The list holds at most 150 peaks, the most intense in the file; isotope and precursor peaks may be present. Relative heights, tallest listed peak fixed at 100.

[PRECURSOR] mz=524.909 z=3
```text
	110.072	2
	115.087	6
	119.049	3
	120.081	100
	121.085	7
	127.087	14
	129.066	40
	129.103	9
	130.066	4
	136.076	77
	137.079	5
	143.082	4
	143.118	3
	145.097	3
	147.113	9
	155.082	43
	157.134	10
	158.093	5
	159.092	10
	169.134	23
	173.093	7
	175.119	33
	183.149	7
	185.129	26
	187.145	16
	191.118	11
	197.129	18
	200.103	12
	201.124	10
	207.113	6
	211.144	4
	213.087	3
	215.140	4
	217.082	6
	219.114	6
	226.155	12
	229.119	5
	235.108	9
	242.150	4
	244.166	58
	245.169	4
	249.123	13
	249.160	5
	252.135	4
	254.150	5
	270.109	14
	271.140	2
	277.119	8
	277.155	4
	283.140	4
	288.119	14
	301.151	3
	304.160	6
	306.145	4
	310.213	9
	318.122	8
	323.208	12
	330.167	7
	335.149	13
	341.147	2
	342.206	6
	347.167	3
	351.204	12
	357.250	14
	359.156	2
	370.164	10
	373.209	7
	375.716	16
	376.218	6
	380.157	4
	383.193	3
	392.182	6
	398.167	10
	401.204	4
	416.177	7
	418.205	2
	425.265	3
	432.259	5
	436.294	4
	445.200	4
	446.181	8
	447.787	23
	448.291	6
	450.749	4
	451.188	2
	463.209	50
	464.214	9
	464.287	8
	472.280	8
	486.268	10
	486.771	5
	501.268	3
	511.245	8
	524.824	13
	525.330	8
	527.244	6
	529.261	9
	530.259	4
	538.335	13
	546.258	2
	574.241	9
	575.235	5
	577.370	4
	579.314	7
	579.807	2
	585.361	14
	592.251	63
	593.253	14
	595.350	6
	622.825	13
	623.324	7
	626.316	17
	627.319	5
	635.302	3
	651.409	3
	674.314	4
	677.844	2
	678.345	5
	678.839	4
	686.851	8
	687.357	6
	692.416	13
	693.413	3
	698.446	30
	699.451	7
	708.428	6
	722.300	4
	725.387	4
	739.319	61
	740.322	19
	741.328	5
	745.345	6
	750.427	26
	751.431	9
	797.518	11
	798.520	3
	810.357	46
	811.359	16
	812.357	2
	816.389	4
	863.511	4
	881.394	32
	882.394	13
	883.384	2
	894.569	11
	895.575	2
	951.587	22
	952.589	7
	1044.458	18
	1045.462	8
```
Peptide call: GAATDIYAAFEQC[+57.0215]R - very high
Modifications: carbamidomethylation on C13
Theoretical neutral mass: 1571.7038 Da
Cleavages seen: 12 of 13
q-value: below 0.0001
Matched peaks:
175.12  y(1)
335.15  y(2)
463.21  y(3)
592.25  y(4)
739.32  y(5)
370.16  y(5)++
810.36  y(6)
881.39  y(7)
1044.46  y(8)
129.07  b(2)
200.10  b(3)
301.15  b(4)
416.18  b(5)
529.26  b(6)
158.09  y(1)-NH3
318.12  y(2)-NH3
445.20  y(3)-H2O
446.18  y(3)-NH3
574.24  y(4)-H2O
288.12  y(4)-NH3++
722.30  y(5)-NH3
283.14  b(4)-H2O
398.17  b(5)-H2O
674.31  b(7)-H2O
745.35  b(8)-H2O
816.39  b(9)-H2O
501.27  a(6)
115.09  int(AA-CO)
143.08  int(AA)
145.10  int(AT-CO)
155.08  int(AT-H2O)
173.09  int(AT)
191.12  int(AF-CO)
201.12  int(DI-CO)
207.11  int(YA-CO)
217.08  int(TD)
219.11  int(AF)
229.12  int(DI)
235.11  int(YA)
249.12  int(FE-CO)
249.16  int(IY-CO)
277.12  int(FE)
277.16  int(IY)
306.15  int(YAA)
330.17  int(TDI)
359.16  int(AATD)
392.18  int(DIY)
401.20  int(ATDI)
120.08  imm. F
136.08  imm. Y
121.09  imm. F isotope
137.08  imm. Y isotope
464.21  y(3) isotope
593.25  y(4) isotope
740.32  y(5) isotope
741.33  y(5) 2nd isotope
811.36  y(6) isotope
812.36  y(6) 2nd isotope
882.39  y(7) isotope
1045.46  y(8) isotope

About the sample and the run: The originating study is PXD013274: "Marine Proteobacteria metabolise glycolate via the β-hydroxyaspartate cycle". The origin of the sample is Paracoccus denitrificans PD1222. The sample: strain: PD1222; material: cells; time: mid-exponential phase; extract: SDS lysate, tryptic peptides (SP3). Digestion: trypsin. The peptides were measured on Q Exactive.